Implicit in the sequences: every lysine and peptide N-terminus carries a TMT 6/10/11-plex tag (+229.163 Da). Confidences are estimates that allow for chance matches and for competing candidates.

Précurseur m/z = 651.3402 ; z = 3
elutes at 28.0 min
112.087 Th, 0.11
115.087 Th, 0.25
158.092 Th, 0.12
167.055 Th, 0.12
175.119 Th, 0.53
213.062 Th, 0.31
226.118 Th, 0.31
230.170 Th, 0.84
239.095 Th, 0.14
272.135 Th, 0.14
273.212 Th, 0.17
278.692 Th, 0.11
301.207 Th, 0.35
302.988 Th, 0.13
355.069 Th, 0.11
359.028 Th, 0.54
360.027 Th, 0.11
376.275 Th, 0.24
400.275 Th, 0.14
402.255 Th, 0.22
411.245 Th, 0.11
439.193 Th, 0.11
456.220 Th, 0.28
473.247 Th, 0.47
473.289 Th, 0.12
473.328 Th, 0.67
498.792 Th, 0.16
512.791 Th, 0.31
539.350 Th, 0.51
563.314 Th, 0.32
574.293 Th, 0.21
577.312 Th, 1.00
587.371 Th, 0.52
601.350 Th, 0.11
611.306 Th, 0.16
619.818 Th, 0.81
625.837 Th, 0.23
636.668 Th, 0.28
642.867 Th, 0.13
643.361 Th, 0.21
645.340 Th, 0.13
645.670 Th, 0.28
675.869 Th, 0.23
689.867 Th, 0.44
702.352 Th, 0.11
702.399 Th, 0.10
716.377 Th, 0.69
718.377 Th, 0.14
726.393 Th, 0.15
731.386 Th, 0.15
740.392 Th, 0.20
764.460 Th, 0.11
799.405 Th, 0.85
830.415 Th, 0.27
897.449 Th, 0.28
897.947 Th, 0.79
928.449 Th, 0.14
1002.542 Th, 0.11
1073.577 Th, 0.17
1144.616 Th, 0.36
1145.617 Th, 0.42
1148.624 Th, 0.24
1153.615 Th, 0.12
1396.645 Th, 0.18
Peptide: AVRPQGGEEPQTPSNR
How sure: 0.99
Molecular formula: C78[13C]4H135N26[15N]O28; Calculated mass: 1951.0074 Da; Precursor mass error: -4.4 ppm; Intensity explained: 47%; Backbone bonds with an ion: 9 of 15; Protein: Alpha-protein kinase 3 (ZNF592, A0A3Q2H1S7); Residues: 547-562; Organism: Equus caballus; Neutral mass: 1950.999 Da
Peaks accounted for:
112.087 Th, 0.11 <Imm-R-NH3>
115.087 Th, 0.25 <none>
158.092 Th, 0.12 <y(1)-NH3>
167.055 Th, 0.12 <none>
175.119 Th, 0.53 <y(1)>
213.062 Th, 0.31 <none>
226.118 Th, 0.31 <PQ internal>
230.170 Th, 0.84 <whole tag>
239.095 Th, 0.14 <none>
272.135 Th, 0.14 <y(2)-NH3>
273.212 Th, 0.17 <a(1)>
278.692 Th, 0.11 <b(3)++>
301.207 Th, 0.35 <b(1)>
302.988 Th, 0.13 <none>
355.069 Th, 0.11 <none>
359.028 Th, 0.54 <none>
360.027 Th, 0.11 <none>
376.275 Th, 0.24 <none>
400.275 Th, 0.14 <b(2)>
402.255 Th, 0.22 <none>
411.245 Th, 0.11 <b(6)-NH3++>
439.193 Th, 0.11 <none>
456.220 Th, 0.28 <y(4)-NH3>
473.247 Th, 0.47 <y(4)>
473.289 Th, 0.12 <none>
473.328 Th, 0.67 <none>
498.792 Th, 0.16 <none>
512.791 Th, 0.31 <b(8)++>
539.350 Th, 0.51 <b(3)-NH3>
563.314 Th, 0.32 <none>
574.293 Th, 0.21 <y(5)>
577.312 Th, 1.00 <b(9)++>
587.371 Th, 0.52 <none>
601.350 Th, 0.11 <none>
611.306 Th, 0.16 <none>
619.818 Th, 0.81 <none>
625.837 Th, 0.23 <b(10)++>
636.668 Th, 0.28 <none>
642.867 Th, 0.13 <none>
643.361 Th, 0.21 <none>
645.340 Th, 0.13 <p-H2O+++>
645.670 Th, 0.28 <p-NH3+++>
675.869 Th, 0.23 <none>
689.867 Th, 0.44 <b(11)++>
702.352 Th, 0.11 <y(6)>
702.399 Th, 0.10 <none>
716.377 Th, 0.69 <none>
718.377 Th, 0.14 <none>
726.393 Th, 0.15 <none>
731.386 Th, 0.15 <b(12)-H2O++>
740.392 Th, 0.20 <b(12)++>
764.460 Th, 0.11 <b(5)-NH3>
799.405 Th, 0.85 <y(7)>
830.415 Th, 0.27 <none>
897.449 Th, 0.28 <none>
897.947 Th, 0.79 <none>
928.449 Th, 0.14 <y(8)>
1002.542 Th, 0.11 <none>
1073.577 Th, 0.17 <none>
1144.616 Th, 0.36 <none>
1145.617 Th, 0.42 <none>
1148.624 Th, 0.24 <none>
1153.615 Th, 0.12 <b(9)>
1396.645 Th, 0.18 <y(13)>
Further peaks fit a co-eluting peptide: ATAQDNPK, charge 2, m/z 651.87; its peaks: 376.275 y(1), 402.255 b(2), 473.289 b(3), 473.328 y(2), 587.371 y(3), 601.350 b(4), 702.399 y(4), 716.377 b(5), 830.415 b(6), 1002.542 y(7)

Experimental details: The sample comes from Equus caballus. Experimental condition: strain: Warmblood; material: gluteus medius muscle; mixed groups: myofibrillar myopathy and control horses in one TMT10 set; extract: RIPA buffer protein extract, tryptic peptides. Protease: trypsin. The mass spectrometer was Q Exactive HF.